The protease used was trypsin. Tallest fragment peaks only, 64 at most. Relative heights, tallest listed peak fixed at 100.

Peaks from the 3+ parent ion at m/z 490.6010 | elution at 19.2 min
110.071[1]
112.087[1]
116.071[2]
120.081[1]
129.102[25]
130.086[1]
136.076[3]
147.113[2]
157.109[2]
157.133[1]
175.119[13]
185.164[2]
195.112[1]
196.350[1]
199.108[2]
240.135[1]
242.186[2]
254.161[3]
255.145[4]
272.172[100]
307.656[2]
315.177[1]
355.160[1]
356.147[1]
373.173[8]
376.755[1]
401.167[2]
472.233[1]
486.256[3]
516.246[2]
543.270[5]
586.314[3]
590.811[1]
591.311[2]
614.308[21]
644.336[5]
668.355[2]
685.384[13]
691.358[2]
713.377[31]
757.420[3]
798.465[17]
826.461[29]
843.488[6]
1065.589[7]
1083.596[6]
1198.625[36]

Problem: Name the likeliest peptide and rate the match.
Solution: RPSMAAVIKEDPR
Estimated probability: 99%
Competing matches: none

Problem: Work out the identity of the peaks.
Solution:
imm. R-NH3 112.087
y1-H2O 157.109
y1 175.119
int IK 242.186
b2 254.161
y2-NH3 255.145
y2 272.172
b6++ 307.656
int KED-H2O 355.160
int KED 373.173
b4 472.233
int IKED 486.256
y4 516.246
b5 543.270
a6 586.314
b11-H2O++ 590.811
b6 614.308
y5 644.336
a7 685.384
b7 713.377
y6 757.420
a8 798.465
b8 826.461
b10-H2O 1065.589
b10 1083.596
b11 1198.625

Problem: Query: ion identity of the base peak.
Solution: m/z 272.172 is y2: the last 2 residues (PR), charge 1+.

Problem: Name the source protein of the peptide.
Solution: Translation initiation factor eIF2B subunit delta (SMACR_07037, A0A8S9A0Q3), residues 115 to 127.